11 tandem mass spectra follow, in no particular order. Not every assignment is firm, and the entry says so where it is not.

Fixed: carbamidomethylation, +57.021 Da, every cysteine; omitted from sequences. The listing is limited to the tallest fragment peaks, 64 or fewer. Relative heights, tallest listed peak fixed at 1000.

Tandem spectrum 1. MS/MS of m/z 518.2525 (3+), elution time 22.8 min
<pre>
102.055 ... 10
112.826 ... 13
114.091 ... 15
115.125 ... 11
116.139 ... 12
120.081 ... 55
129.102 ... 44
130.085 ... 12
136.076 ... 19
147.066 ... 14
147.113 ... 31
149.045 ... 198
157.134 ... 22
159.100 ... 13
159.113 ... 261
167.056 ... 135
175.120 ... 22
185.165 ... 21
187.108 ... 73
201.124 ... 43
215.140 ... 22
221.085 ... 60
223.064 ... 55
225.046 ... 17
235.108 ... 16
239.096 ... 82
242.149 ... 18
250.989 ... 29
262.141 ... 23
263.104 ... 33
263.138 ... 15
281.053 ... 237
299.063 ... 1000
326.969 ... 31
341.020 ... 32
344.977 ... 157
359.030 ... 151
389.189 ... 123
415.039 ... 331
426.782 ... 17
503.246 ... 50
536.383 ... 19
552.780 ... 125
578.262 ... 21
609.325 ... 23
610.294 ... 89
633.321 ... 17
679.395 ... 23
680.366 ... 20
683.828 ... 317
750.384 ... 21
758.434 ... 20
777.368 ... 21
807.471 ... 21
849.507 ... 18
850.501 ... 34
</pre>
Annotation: 175.12 = y(1) +R | 777.37 = y(6) | 389.19 = y(6)^2 | 503.25 = y(8)^2 +LD | 552.78 = y(9)^2 +V | 610.29 = y(10)^2 +D | 683.83 = y(11)^2 +F | 187.11 = b(2) +SV | 159.11 = a(2) | 102.06 = imm E | 120.08 = imm F
Best candidate: SVFDVLDGEEMRR
Conf.: confident
Modified residues: none; Elemental formula: C65H105N19O23S; Calculated monoisotopic mass: 1551.7351 Da; Explained intensity: 27%

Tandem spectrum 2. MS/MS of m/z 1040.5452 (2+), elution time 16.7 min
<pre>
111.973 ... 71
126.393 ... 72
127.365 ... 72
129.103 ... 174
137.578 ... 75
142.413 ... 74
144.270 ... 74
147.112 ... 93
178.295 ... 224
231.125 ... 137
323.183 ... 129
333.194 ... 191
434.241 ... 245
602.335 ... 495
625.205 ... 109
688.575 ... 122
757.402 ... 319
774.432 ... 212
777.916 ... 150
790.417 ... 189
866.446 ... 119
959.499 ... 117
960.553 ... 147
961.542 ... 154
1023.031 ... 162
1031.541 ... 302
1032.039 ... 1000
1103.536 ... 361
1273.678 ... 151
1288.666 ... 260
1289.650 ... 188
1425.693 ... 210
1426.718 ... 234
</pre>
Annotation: 147.11 = y(1) +K | 333.19 = y(2) +W | 434.24 = y(3) +T | 602.34 = y(5) +PA | 790.42 = y(7) +ST | 1103.54 = y(10) +PTD | 1288.67 = y(12) +GK | 1425.69 = y(13) +H | 129.10 = y(1)-18 | 774.43 = b(7)-18 | 1273.68 = b(12)-17 | 1031.54 = precursor-18^2 | 1032.04 = precursor-17^2 | 323.18 = int(KHG)
Best candidate: QGLLDKHGKPTDSTPATWK
Conf.: probable
Modified residues: none; Elemental formula: C92H146N26O29; Calculated monoisotopic mass: 2079.0749 Da; Explained intensity: 60%

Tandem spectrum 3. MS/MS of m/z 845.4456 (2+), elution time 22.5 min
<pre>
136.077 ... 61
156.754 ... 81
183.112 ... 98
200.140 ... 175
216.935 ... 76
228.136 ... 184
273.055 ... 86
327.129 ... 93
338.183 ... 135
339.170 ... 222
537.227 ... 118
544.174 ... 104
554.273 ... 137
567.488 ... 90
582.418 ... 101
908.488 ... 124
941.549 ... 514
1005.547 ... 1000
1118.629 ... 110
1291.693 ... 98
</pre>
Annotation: 908.49 = y(8) | 1005.55 = y(9) +P | 1118.63 = y(10) +I | 228.14 = b(2) +QV | 941.55 = y(9)-64 | 338.18 = b(3)-18 | 339.17 = b(3)-17 | 200.14 = a(2)
Best candidate: QVQSEIPGSPIFLM[+15.9949]K
Conf.: probable
Modified residues: oxidation on M14; Elemental formula: C76H124N18O23S; Calculated monoisotopic mass: 1688.8807 Da; Explained intensity: 68%

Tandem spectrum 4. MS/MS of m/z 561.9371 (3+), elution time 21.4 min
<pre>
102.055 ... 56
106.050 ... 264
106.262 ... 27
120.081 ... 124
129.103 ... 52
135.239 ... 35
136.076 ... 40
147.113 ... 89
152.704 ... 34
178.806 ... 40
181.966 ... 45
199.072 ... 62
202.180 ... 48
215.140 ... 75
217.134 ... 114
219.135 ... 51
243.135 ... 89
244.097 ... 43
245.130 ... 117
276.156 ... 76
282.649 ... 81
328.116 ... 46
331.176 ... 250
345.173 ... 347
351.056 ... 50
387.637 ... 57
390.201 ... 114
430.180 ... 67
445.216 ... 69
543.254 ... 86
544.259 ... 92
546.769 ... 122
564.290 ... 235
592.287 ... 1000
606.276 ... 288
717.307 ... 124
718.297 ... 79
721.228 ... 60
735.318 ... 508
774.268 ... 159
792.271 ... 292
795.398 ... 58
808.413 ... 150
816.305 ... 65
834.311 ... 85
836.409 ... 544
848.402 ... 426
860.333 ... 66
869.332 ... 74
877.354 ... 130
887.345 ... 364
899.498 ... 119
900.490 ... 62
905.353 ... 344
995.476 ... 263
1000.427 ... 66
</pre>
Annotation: 147.11 = y(1) +K | 276.16 = y(2) +E | 390.20 = y(3) +N | 606.28 = y(5) +SE | 735.32 = y(6) +E | 848.40 = y(7) +L | 995.48 = y(8) +F | 546.77 = y(9)^2 +P | 445.22 = b(5) | 592.29 = b(6) +F | 345.17 = b(7)^2 +P | 836.41 = b(8) +F | 129.10 = y(1)-18 | 717.31 = y(6)-18 | 718.30 = y(6)-17 | 564.29 = a(6) | 808.41 = a(8) | 215.14 = int(LE-28) | 217.13 = int(FP-28) | 243.14 = int(LE) | 245.13 = int(FP) | 102.06 = imm E | 120.08 = imm F
Best candidate: SRGSGFPFLESENEK
Conf.: confident
Modified residues: none; Elemental formula: C73H110N20O26; Calculated monoisotopic mass: 1682.7900 Da; Explained intensity: 60%

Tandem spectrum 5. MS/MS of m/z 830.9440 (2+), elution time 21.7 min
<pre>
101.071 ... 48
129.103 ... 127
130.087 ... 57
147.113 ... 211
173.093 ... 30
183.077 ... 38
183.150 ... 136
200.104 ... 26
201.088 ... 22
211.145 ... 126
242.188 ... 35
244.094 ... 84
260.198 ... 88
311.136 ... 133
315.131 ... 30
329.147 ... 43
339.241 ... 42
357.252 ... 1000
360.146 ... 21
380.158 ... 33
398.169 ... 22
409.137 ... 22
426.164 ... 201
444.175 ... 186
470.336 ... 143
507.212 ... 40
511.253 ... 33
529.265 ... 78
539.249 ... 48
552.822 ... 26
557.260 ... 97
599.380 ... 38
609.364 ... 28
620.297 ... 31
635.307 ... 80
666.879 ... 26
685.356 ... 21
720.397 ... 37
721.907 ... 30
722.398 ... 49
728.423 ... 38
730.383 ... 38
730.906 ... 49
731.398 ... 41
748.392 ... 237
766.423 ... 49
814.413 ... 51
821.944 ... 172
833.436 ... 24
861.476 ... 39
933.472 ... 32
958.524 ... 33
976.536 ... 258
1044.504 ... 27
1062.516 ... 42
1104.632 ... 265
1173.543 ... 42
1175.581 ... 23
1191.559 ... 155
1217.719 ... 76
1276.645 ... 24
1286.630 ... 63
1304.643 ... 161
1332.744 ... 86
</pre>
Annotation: 147.11 = y(1) +K | 260.20 = y(2) +L | 357.25 = y(3) +P | 470.34 = y(4) +I | 599.38 = y(5) +E | 728.42 = y(6) +E | 976.54 = y(8) +FT | 1104.63 = y(9) +K | 552.82 = y(9)^2 | 1217.72 = y(10) +I | 609.36 = y(10)^2 | 1332.74 = y(11) +D | 666.88 = y(11)^2 | 730.91 = y(12)^2 +Q | 766.42 = y(13)^2 +A | 201.09 = b(2) +EA | 329.15 = b(3) +Q | 444.18 = b(4) +D | 557.26 = b(5) +I | 685.36 = b(6) +K | 933.47 = b(8) +FT | 1062.52 = b(9) +E | 1191.56 = b(10) +E | 1304.64 = b(11) +I | 129.10 = y(1)-18 | 130.09 = y(1)-17 | 242.19 = y(2)-18 | 339.24 = y(3)-18 | 958.52 = y(8)-18 | 721.91 = y(12)-18^2 | 722.40 = y(12)-17^2 | 183.08 = b(2)-18 | 311.14 = b(3)-18 | 426.16 = b(4)-18 | 539.25 = b(5)-18 | 814.41 = b(7)-18 | 1044.50 = b(9)-18 | 1173.54 = b(10)-18 | 1286.63 = b(11)-18 | 173.09 = a(2) | 529.27 = a(5) | 1276.65 = a(11) | 821.94 = precursor-18^2 | 183.15 = int(IP-28) | 200.10 = int(AQ) | 211.15 = int(IP) | 244.09 = int(QD) | 315.13 = int(AQD) | 507.21 = int(FTEE) | 101.07 = imm Q
Best candidate: EAQDIKFTEEIPLK
Conf.: confident
Modified residues: none; Elemental formula: C75H121N17O25; Calculated monoisotopic mass: 1659.8720 Da; Explained intensity: 88%

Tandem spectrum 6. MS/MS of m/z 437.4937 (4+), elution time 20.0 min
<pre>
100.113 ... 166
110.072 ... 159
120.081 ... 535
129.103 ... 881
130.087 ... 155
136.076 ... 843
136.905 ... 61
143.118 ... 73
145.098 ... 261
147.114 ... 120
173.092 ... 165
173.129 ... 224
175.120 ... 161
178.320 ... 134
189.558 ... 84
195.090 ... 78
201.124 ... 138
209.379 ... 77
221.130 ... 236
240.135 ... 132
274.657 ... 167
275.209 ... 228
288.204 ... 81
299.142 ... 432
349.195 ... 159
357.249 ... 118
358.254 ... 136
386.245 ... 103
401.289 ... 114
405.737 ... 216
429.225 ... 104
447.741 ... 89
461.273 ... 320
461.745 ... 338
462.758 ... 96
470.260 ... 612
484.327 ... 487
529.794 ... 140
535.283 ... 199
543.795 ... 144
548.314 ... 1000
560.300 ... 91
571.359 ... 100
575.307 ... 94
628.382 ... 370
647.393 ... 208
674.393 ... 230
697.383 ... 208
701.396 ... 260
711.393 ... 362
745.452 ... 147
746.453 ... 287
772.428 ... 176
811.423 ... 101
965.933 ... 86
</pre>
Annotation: 147.11 = y(1) +K | 275.21 = y(2) +K | 461.27 = y(4) +GE | 548.31 = y(5) +S | 274.66 = y(5)^2 | 697.38 = b(6) | 349.20 = b(6)^2 | 405.74 = b(7)^2 +L | 470.26 = b(8)^2 +E | 543.80 = b(9)^2 +F | 129.10 = y(1)-18 | 130.09 = y(1)-17 | 386.25 = y(3)-18 | 240.14 = b(2)-17 | 120.08 = b(2)-18^2 | 461.75 = b(8)-17^2 | 535.28 = b(9)-17^2 | 110.07 = imm H
Best candidate: KQVFGHLEFLSGEKK
Conf.: confident
Modified residues: none; Elemental formula: C81H127N21O22; Calculated monoisotopic mass: 1745.9465 Da; Explained intensity: 45%

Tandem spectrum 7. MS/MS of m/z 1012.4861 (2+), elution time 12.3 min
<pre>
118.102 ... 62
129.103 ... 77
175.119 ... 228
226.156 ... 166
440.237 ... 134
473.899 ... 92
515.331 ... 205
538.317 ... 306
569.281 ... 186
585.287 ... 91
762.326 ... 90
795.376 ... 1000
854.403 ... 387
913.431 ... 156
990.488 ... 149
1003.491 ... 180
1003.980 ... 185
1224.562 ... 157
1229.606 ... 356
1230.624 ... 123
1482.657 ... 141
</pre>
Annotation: 175.12 = y(1) +R | 440.24 = y(4) +AGH | 569.28 = y(5) +E | 795.38 = y(7) +PE | 1224.56 = y(11) | 1482.66 = y(13) +EE | 854.40 = y(15)^2 +PK | 1229.61 = b(11) | 1003.49 = precursor-18^2 | 1003.98 = precursor-17^2 | 226.16 = int(PK) | 585.29 = int(PKEET)
Best candidate: KSTPKEETVNDPEEAGHR
Conf.: probable
Modified residues: none; Elemental formula: C83H134N26O33; Calculated monoisotopic mass: 2022.9607 Da; Explained intensity: 72%

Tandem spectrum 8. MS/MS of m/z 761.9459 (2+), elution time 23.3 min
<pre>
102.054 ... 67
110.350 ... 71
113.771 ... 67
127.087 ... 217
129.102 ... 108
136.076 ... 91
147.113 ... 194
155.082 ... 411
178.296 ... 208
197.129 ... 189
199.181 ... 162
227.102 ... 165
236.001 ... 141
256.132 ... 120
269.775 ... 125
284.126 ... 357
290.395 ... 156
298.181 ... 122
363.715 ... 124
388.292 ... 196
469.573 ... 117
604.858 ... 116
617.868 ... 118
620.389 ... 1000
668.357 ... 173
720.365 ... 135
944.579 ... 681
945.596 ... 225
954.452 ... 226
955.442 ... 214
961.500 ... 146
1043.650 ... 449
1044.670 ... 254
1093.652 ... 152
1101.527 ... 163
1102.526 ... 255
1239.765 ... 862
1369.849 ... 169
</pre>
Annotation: 147.11 = y(1) +K | 388.29 = y(3) +KL | 944.58 = y(8) | 1043.65 = y(9) +V | 1239.77 = y(11) +PV | 620.39 = y(11)^2 | 155.08 = b(2) +GP | 284.13 = b(3) +E | 129.10 = y(1)-18 | 127.09 = a(2) | 256.13 = a(3) | 197.13 = int(PV) | 227.10 = int(PE) | 102.05 = imm E
Best candidate: GPEPVVSQIIDKLK
Conf.: probable
Modified residues: none; Elemental formula: C69H119N17O21; Calculated monoisotopic mass: 1521.8766 Da; Explained intensity: 57%

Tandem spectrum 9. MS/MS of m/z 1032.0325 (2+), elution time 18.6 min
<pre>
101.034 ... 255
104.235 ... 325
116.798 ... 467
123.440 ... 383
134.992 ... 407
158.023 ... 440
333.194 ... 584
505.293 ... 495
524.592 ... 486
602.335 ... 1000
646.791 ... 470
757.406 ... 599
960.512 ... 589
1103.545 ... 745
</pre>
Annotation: 333.19 = y(2) +WK | 602.34 = y(5) +PAT | 1103.55 = y(10) | 960.51 = b(9) | 757.41 = b(7)-18
Best candidate: [-17.0265]-QGLLDKHGKPTDSTPATWK
Conf.: possible

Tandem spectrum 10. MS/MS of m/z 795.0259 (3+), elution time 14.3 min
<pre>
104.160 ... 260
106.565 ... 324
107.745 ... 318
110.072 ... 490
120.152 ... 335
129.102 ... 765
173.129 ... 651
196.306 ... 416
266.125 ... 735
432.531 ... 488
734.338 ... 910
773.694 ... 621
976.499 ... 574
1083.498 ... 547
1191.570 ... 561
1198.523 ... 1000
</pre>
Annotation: 734.34 = y(7) | 1083.50 = y(10) +SYV | 1198.52 = y(11) +D | 266.13 = b(2) +HQ | 129.10 = y(1)-18 | 773.69 = precursor-64^3 | 110.07 = imm H
Best candidate: HQGVM[+15.9949]VGM[+15.9949]GQKDSYVGDEAQSK
Conf.: possible

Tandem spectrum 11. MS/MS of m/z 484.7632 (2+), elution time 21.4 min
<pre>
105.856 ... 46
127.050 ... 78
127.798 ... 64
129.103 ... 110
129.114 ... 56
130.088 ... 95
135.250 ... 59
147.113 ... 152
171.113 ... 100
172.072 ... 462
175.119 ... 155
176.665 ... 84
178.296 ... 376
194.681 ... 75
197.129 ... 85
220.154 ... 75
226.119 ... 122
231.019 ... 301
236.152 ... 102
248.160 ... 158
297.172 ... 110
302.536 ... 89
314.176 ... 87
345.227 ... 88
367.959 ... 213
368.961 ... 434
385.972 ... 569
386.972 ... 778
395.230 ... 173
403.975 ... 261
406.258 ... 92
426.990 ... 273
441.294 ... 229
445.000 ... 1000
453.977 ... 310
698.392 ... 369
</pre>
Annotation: 147.11 = y(1) +K | 248.16 = y(2) +T | 395.23 = y(3) +F | 698.39 = y(6) +GFV | 172.07 = b(2) +GN | 129.10 = y(1)-18 | 130.09 = y(1)-17
Best candidate: GNVGFVFTK
Conf.: probable
Modified residues: none; Elemental formula: C46H69N11O12; Calculated monoisotopic mass: 967.5127 Da; Explained intensity: 19%

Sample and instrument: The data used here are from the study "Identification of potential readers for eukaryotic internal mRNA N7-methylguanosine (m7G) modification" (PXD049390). The material is from Homo sapiens. Cleavage enzyme: trypsin. Instrument = Orbitrap Fusion Lumos.